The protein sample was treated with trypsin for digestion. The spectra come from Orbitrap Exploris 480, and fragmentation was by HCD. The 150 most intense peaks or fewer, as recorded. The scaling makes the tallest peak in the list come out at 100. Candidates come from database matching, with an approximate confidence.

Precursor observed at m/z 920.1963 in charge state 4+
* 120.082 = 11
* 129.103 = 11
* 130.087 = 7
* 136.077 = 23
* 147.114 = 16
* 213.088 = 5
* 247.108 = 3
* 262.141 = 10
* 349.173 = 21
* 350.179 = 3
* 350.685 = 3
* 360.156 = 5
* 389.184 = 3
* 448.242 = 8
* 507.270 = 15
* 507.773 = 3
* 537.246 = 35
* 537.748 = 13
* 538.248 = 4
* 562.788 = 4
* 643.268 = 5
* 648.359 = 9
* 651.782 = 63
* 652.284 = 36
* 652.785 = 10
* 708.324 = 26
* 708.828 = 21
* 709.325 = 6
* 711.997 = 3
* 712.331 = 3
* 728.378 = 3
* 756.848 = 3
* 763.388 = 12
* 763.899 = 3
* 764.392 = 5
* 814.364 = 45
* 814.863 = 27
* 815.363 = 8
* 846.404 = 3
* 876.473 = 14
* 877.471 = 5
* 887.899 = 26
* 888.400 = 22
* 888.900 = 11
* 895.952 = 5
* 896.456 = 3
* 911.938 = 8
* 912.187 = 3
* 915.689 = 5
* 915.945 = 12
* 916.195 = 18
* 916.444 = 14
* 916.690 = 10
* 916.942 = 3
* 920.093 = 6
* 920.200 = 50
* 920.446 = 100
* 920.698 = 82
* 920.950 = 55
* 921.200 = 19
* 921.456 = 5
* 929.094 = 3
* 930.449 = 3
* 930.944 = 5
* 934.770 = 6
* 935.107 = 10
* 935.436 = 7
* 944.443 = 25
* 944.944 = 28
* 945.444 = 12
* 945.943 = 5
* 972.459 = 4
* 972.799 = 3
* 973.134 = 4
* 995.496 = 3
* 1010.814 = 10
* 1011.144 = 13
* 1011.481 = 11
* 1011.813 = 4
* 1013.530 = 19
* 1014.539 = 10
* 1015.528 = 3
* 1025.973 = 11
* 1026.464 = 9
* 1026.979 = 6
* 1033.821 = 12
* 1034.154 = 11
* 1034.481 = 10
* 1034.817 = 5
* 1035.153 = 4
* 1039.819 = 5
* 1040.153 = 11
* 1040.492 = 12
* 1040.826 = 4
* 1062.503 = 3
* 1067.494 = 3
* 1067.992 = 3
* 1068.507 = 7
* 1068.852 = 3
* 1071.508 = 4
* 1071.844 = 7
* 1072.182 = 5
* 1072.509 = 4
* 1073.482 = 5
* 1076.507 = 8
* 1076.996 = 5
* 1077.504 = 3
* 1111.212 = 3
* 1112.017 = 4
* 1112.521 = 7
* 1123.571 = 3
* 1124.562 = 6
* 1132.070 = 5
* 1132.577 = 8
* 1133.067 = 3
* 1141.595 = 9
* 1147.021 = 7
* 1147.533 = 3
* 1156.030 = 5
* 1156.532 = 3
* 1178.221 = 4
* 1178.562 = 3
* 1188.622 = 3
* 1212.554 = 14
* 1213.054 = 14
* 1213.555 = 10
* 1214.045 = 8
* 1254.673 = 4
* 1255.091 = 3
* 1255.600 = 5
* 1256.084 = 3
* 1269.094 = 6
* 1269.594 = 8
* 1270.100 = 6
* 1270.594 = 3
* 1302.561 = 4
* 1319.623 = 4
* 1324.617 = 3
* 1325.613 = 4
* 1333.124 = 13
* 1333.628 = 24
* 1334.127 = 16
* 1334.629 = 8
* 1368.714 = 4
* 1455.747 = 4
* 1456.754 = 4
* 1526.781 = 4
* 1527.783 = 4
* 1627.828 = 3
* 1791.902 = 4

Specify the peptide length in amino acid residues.
32 residues in total.

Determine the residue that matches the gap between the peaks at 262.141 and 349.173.
The interval measures 87.032 and matches serine (S), residue mass 87.032.

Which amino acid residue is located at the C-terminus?
It is lysine (K).

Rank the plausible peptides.
#1 RRQEEGMADNDLPDFIYTASNLQHIDSIVSDK (99%)

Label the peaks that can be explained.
{"120.082": "F immonium", "129.103": "y1-H2O", "130.087": "y1-NH3", "136.077": "Y immonium", "147.114": "y1", "213.088": "internal-PD", "262.141": "y2", "349.173": "y3", "350.179": "y3 M+1", "360.156": "internal-PDF", "448.242": "y4", "507.270": "y9++", "507.773": "y9++ M+1", "537.246": "b9++", "537.748": "b9++ M+1", "538.248": "b9++ M+2", "562.788": "y10-NH3++", "643.268": "b11-NH3++", "648.359": "y6", "651.782": "b11++", "652.284": "b11++ M+1", "652.785": "b11++ M+2", "708.324": "b12++", "708.828": "b12++ M+1", "709.325": "b12++ M+2", "728.378": "y13++", "756.848": "b13++", "763.388": "y7", "763.899": "y14++", "764.392": "y7 M+1", "814.364": "b14++", "814.863": "b14++ M+1", "815.363": "b14++ M+2", "846.404": "b22+++", "876.473": "y8", "877.471": "y8 M+1", "887.899": "b15++", "888.400": "b15++ M+1", "888.900": "b15++ M+2", "895.952": "y16++", "896.456": "y16++ M+1", "915.689": "precursor-H2O++++", "915.945": "precursor-NH3++++", "916.195": "precursor-NH3++++ M+1", "916.444": "precursor-NH3++++ M+2", "916.690": "precursor-NH3++++ M+3", "920.200": "precursor++++", "920.446": "precursor++++ M+1", "920.698": "precursor++++ M+2", "920.950": "precursor++++ M+3", "934.770": "b24+++", "935.107": "b24+++ M+1", "935.436": "b24+++ M+2", "944.443": "b16++", "944.944": "b16++ M+1", "945.444": "b16++ M+2", "945.943": "b16++ M+3", "972.459": "b25+++", "972.799": "b25+++ M+1", "973.134": "b25+++ M+2", "1010.814": "b26+++", "1011.144": "b26+++ M+1", "1011.481": "b26+++ M+2", "1011.813": "b26+++ M+3", "1013.530": "y9", "1014.539": "y9 M+1", "1025.973": "b17++", "1039.819": "b27+++", "1040.153": "b27+++ M+1", "1040.492": "b27+++ M+2", "1040.826": "b27+++ M+3", "1067.494": "b18-H2O++", "1067.992": "b18-H2O++ M+1", "1073.482": "b9", "1076.507": "b18++", "1112.017": "b19++", "1112.521": "b19++ M+1", "1123.571": "y10-H2O", "1124.562": "y10-NH3", "1132.070": "y20++", "1132.577": "y20++ M+1", "1141.595": "y10", "1147.021": "b20-NH3++", "1188.622": "y21++", "1212.554": "b21++", "1213.054": "b21++ M+1", "1213.555": "b21++ M+2", "1254.673": "y11", "1269.094": "b22++", "1269.594": "b22++ M+1", "1270.100": "b22++ M+2", "1270.594": "b22++ M+3", "1302.561": "b11", "1324.617": "b23-NH3++", "1333.124": "b23++", "1333.628": "b23++ M+1", "1334.127": "b23++ M+2", "1334.629": "b23++ M+3", "1368.714": "y12", "1455.747": "y13", "1456.754": "y13 M+1", "1526.781": "y14", "1527.783": "y14 M+1", "1627.828": "y15"}

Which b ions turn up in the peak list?
b9, b11, b12, b13, b14, b15, b16, b17, b18, b19, b21, b22, b23, b24, b25, b26 and b27.